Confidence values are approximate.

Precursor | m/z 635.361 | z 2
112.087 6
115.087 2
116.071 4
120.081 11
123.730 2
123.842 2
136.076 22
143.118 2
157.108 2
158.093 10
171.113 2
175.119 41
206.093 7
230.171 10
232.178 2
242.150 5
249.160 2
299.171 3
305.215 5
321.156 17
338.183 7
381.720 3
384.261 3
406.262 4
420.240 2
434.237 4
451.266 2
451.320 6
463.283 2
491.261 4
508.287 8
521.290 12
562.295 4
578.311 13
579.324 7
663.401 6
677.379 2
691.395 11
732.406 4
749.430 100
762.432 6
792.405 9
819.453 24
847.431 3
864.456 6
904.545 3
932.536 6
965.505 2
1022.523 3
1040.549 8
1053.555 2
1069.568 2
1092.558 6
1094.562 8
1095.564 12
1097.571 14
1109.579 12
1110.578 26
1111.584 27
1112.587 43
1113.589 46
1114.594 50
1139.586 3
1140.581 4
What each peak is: y1 +R at 175.119, y2 +Y at 338.183, y3 +L at 451.266, y4 +G at 508.287, y5 +A at 579.324, y7 +GI at 749.430, y8 +D at 864.456, b1 +[TMTpro]-T at 406.262, b2 +D at 521.290, b3 +G at 578.311, b4 +I at 691.395, b5 +A at 762.432, b6 +G at 819.453, b7 +L at 932.536, y1-H2O at 157.108, y1-NH3 at 158.093, y2-NH3 at 321.156, y3-NH3 at 434.237, y4-NH3 at 491.261, y5-NH3 at 562.295, y7-NH3 at 732.406, y8-NH3 at 847.431, a4 at 663.401, a7 at 904.545, GI-CO internal at 143.118, GI internal at 171.113, GIA internal at 242.150, GIAG internal at 299.171, immonium R-NH3 at 112.087, immonium Y at 136.076, cleaved tag at 305.215
Candidate peptides:
#1 [TMTpro]-TDGIAGLYR (99%)
Matched intensity: 51%
Backbone bonds with an ion: 8 of 8
Order taken from the database: none

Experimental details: In terms of species, the sample is from Arabidopsis thaliana. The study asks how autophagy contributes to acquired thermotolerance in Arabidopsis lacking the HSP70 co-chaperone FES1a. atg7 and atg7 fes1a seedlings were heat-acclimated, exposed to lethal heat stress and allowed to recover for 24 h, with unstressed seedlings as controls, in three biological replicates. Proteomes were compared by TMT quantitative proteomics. The sample: material: seedlings; medium: MS solid medium. Proteolysis: trypsin. The spectra come from Q Exactive HF, and fragmentation was by HCD.